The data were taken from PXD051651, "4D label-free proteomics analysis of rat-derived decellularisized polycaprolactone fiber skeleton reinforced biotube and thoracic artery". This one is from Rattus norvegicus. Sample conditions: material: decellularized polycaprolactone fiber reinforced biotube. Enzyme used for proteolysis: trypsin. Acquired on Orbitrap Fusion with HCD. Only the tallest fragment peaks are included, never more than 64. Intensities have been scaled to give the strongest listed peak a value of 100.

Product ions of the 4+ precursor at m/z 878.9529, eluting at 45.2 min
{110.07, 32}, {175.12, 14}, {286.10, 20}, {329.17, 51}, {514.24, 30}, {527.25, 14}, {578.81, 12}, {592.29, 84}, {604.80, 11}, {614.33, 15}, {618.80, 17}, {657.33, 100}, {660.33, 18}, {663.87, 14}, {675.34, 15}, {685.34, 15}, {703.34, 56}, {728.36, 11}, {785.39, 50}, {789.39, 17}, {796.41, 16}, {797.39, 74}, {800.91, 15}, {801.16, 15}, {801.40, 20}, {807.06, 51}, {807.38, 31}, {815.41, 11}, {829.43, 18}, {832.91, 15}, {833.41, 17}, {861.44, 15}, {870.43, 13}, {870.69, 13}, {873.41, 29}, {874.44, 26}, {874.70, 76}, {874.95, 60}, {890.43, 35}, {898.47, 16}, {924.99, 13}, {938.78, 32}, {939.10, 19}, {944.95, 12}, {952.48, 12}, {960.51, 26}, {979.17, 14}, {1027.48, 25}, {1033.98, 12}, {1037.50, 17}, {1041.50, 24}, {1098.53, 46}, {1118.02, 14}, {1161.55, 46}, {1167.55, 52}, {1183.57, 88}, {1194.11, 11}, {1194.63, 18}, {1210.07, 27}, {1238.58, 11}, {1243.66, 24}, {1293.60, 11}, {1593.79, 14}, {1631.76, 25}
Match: AQLHQLQLHSAVLGQSHAPPMAAVHTEGPTTER, fairly high
Modifications: none
Formula: C151H242N48O47S
Calculated monoisotopic mass: 3511.7743 Da
Precursor mass error: +2.3 ppm
Backbone bonds with an ion: 16 of 32
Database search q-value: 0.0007
From protein: V-type proton ATPase subunit a (Tcirg1, A0A8I5ZND3)
Residues: 123-155
Species: Rattus norvegicus
Neutral mass: 3511.782 Da
Residues whose order the peaks leave open: A1-L3, H4-Q5, L6-H9, G14-Q15, S16-H17, P19-A23, G28-E32
Ion assignments: 110.07 (imm. H), 175.12 (y1), 514.24 (y9²⁺), 578.81 (b10²⁺), 614.33 (b11²⁺), 660.33 (y6), 663.87 (b12²⁺), 789.39 (y7), 796.41 (b23³⁺), 797.39 (y15²⁺), 800.91 (y30⁴⁺), 801.16 (y30⁴⁺ iso1), 815.41 (y24³⁺), 829.43 (b24³⁺), 832.91 (y16²⁺), 833.41 (y16²⁺ iso1), 873.41 (y8-NH3), 874.44 (parent-H2O⁴⁺), 874.70 (parent-NH3⁴⁺), 874.95 (parent-NH3⁴⁺ iso1), 890.43 (y8), 924.99 (b17²⁺), 944.95 (y18²⁺), 960.51 (b18²⁺), 979.17 (y28³⁺), 1027.48 (y9), 1037.50 (y20²⁺), 1194.11 (b23²⁺), 1243.66 (b24²⁺), 1593.79 (y15)